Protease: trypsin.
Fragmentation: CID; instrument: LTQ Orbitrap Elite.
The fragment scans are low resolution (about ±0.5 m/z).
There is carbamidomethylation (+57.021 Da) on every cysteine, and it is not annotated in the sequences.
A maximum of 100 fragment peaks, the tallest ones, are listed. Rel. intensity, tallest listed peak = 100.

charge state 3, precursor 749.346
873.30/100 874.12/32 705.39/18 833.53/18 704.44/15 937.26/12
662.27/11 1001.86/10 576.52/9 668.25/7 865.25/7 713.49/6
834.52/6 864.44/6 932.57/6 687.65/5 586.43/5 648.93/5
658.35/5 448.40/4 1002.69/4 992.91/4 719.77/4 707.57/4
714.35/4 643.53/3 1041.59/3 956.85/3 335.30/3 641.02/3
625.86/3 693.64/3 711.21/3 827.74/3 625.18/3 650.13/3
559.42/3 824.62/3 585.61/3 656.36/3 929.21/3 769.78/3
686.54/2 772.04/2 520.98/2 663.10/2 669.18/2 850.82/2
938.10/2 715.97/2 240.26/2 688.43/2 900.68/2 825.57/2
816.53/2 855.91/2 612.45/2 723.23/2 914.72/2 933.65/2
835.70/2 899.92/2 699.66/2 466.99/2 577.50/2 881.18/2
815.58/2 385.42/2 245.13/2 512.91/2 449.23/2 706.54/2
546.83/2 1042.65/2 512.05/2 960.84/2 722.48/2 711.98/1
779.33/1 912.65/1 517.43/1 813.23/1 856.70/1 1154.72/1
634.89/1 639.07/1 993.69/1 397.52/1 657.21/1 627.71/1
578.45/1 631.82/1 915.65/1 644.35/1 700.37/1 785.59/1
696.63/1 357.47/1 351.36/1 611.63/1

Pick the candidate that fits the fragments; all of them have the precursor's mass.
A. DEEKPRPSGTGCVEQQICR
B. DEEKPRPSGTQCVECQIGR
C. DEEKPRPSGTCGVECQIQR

Answer: A
Matches (b and y ions) = 20 for A, 7 for B and 13 for C.

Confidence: 99%
Peak identities:
335.30 y2
448.40 y3
449.23 y3 iso1
559.42 y4-NH3
576.52 y4
577.50 y4 iso1
625.86 y10^2
662.27 y17-H2O^3
704.44 y5
705.39 y18-H2O^3
707.57 b13^2
772.04 b14^2
833.53 y6
873.30 y15^2
932.57 y7
933.65 y7 iso1
937.26 y16^2
1001.86 y17^2